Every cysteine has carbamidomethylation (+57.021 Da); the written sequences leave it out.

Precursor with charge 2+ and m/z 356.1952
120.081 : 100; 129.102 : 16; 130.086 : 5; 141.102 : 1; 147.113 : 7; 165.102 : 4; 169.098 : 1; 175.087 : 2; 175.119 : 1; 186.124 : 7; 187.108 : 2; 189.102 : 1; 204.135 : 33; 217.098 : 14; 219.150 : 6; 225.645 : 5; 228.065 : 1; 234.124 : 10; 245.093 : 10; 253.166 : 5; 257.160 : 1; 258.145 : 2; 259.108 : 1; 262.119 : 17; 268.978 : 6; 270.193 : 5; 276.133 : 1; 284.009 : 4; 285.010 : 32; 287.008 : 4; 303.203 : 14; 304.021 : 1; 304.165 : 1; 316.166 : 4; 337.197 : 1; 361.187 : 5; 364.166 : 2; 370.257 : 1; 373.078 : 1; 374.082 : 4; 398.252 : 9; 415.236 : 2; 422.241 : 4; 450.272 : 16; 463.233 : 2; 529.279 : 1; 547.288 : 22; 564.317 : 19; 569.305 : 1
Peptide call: FNFVGK
Match confidence: 99%
Modifications: none; Elemental formula: C35H50N8O8; Calculated mass: 710.3752 Da; Precursor error: +1.0 ppm; Matched intensity: 69%; Order taken from the database: none
Peak assignments:
120.081 : 100 <imm F>; 129.102 : 16 <y1-H2O+>; 130.086 : 5 <y1-NH3+>; 141.102 : 1 <none>; 147.113 : 7 <y1+>; 165.102 : 4 <none>; 169.098 : 1 <none>; 175.087 : 2 <none>; 175.119 : 1 <none>; 186.124 : 7 <y2-H2O+>; 187.108 : 2 <y2-NH3+>; 189.102 : 1 <none>; 204.135 : 33 <y2+>; 217.098 : 14 <none>; 219.150 : 6 <none>; 225.645 : 5 <none>; 228.065 : 1 <none>; 234.124 : 10 <a2+>; 245.093 : 10 <b2-NH3+>; 253.166 : 5 <none>; 257.160 : 1 <none>; 258.145 : 2 <none>; 259.108 : 1 <none>; 262.119 : 17 <b2+>; 268.978 : 6 <none>; 270.193 : 5 <none>; 276.133 : 1 <none>; 284.009 : 4 <none>; 285.010 : 32 <none>; 287.008 : 4 <none>; 303.203 : 14 <y3+>; 304.021 : 1 <none>; 304.165 : 1 <internal-FVG>; 316.166 : 4 <none>; 337.197 : 1 <none>; 361.187 : 5 <internal-NFV>; 364.166 : 2 <none>; 370.257 : 1 <none>; 373.078 : 1 <none>; 374.082 : 4 <none>; 398.252 : 9 <none>; 415.236 : 2 <none>; 422.241 : 4 <none>; 450.272 : 16 <y4+>; 463.233 : 2 <none>; 529.279 : 1 <none>; 547.288 : 22 <y5-NH3+>; 564.317 : 19 <y5+>; 569.305 : 1 <none>

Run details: The analysed material came from Homo sapiens. Digest: trypsin. Fragmentation by HCD.